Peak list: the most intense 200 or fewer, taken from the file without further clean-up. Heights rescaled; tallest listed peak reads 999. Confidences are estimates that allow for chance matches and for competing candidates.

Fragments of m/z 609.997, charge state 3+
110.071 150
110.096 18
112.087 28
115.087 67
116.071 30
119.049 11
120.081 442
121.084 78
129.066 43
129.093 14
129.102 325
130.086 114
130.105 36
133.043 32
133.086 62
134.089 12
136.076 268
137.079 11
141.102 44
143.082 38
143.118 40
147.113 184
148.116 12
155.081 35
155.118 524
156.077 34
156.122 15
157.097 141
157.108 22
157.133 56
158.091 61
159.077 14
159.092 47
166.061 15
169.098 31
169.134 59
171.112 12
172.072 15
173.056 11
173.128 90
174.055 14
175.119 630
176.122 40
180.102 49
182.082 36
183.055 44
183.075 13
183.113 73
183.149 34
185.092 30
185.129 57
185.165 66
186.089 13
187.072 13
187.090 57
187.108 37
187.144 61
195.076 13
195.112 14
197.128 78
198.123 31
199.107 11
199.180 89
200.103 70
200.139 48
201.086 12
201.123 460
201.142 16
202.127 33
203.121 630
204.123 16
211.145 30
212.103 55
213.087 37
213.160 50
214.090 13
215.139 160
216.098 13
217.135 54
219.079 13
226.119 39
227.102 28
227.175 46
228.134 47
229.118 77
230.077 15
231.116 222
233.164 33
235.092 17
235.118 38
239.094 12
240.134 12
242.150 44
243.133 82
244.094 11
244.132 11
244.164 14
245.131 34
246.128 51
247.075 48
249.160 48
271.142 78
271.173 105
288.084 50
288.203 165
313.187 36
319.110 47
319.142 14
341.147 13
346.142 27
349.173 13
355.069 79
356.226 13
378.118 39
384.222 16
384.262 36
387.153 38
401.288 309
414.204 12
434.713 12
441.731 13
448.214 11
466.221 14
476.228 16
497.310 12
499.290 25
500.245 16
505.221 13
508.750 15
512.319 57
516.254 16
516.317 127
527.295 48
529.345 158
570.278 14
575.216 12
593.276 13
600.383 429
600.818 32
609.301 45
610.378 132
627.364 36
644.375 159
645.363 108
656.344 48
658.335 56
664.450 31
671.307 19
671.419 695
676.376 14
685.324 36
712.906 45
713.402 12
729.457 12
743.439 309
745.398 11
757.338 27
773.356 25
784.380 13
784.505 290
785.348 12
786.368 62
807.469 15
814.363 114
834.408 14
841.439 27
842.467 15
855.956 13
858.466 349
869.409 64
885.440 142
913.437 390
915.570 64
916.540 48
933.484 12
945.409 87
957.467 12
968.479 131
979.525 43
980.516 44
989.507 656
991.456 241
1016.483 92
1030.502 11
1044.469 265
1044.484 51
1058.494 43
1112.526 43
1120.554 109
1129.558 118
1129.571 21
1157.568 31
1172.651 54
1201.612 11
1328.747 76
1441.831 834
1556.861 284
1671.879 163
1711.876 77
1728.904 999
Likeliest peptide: VGDDLRQEMLAAQLLR
Probability correct: 0.99
Intensity explained: 47%
Bond coverage: 14 of 15
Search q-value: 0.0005
Precursor neutral mass: 1826.969 Da
Residues whose order the peaks leave open: Q7-E8
Annotated peaks: 112.087 (imm(R-NH3)); 115.087 (internal-AA-CO); 129.102 (a2+); 130.105 (a2+ iso1); 143.082 (internal-AA); 157.097 (b2+); 157.108 (y1-H2O+); 157.133 (internal-LA-CO); 158.091 (y1-NH3+); 173.056 (internal-GD); 175.119 (y1+); 176.122 (y1+ iso1); 185.129 (internal-LA); 199.180 (internal-LL-CO); 200.103 (internal-AQ); 201.123 (internal-DL-CO); 202.127 (internal-DL-CO iso1); 217.135 (internal-ML-CO); 227.175 (internal-LL); 229.118 (internal-DL); 242.150 (internal-QL); 244.132 (a3+); 245.131 (internal-ML); 271.142 (internal-AAQ); 288.084 (internal-GDD); 288.203 (y2+); 313.187 (internal-AQL); 384.222 (internal-LAAQ); 384.262 (y3-NH3+); 387.153 (b4+); 401.288 (y3+); 448.214 (b8-H2O++); 500.245 (internal-DDLR); 512.319 (y4-NH3+); 527.295 (internal-LRQE); 529.345 (y4+); 570.278 (b10-H2O++); 600.383 (y5+); 671.419 (y6+); 712.906 (y12-NH3++); 713.402 (y12-NH3++ iso1); 784.505 (y7+); 855.956 (y15-H2O++); 885.440 (a8+); 913.437 (b8+); 1016.483 (a9+); 1044.484 (b9+); 1129.571 (a10+); 1157.568 (b10+); 1172.651 (y10+); 1328.747 (y11+); 1441.831 (y12+); 1556.861 (y13+); 1671.879 (y14+); 1711.876 (y15-NH3+); 1728.904 (y15+)

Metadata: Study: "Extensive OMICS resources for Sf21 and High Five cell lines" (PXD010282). Species listed for the study: Spodoptera frugiperda and Trichoplusia ni. Sample conditions: strain: Sf21; material: cells; extract: tryptic peptides, high pH reversed-phase prefractionated; method: MaxQuant Andromeda peak list, HCD FTMS. Digestion enzyme: trypsin. Charge deconvolution was applied to those fragments whose charge was readable.